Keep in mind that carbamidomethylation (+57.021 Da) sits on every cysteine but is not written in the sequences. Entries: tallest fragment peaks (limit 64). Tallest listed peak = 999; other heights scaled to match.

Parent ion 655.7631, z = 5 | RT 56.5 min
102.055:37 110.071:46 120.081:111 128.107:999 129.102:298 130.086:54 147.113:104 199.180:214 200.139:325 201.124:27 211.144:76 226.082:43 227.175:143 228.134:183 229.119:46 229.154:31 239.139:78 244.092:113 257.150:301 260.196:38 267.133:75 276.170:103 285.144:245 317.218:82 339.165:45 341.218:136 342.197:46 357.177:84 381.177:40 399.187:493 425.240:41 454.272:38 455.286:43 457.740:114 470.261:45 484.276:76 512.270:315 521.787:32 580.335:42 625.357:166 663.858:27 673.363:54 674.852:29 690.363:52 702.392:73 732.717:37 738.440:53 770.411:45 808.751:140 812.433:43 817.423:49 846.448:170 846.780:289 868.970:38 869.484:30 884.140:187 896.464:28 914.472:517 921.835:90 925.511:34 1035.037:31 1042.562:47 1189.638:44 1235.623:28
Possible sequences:
1) [Acetyl]-LENLLLLDLQHNRLSDGVFKPDTFHGLK - 0.99
Matched intensity: 92% | From protein: Prolargin (PRELP, P51888) | Residues: 194-221 | Species: Homo sapiens | Observed mass: 3273.779 Da | Order not fixed by the main ion series: L1-E2, Q10-D16, G17-V18, T23-F24
Marked peaks:
102.055 imm. E
110.071 imm. H
120.081 imm. F
128.107 a1+
129.102 y1-H2O+
130.086 y1-NH3+
147.113 y1+
199.180 int LL-CO
200.139 int NL-CO
201.124 int LS
226.082 int EN-H2O
227.175 int LL
228.134 int NL
229.119 int LD
244.092 int EN
257.150 a2+
260.196 y2+
267.133 b2-H2O+
276.170 int FK
285.144 b2+
317.218 y3+
339.165 int ENL-H2O
341.218 int NLL
357.177 int ENL
381.177 b3-H2O+
399.187 b3+
454.272 y4+
455.286 int LLLD
457.740 y8++
470.261 int ENLL
484.276 a4+
512.270 b4+
521.787 y9++
625.357 b5+
673.363 y12++
702.392 y6+
732.717 y19+++
738.440 b6+
770.411 y20+++
808.751 y21+++
817.423 y7+
846.448 y22+++
846.780 y22+++ isotope
884.140 y23+++
896.464 y8-H2O+
914.472 y8+
921.835 y24+++
1042.562 y9+
1189.638 y10+

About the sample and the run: organism=Homo sapiens. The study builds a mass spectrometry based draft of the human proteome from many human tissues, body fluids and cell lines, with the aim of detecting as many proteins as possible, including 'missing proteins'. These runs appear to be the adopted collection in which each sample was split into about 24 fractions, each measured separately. Proteins were digested with trypsin. Fragmentation = HCD.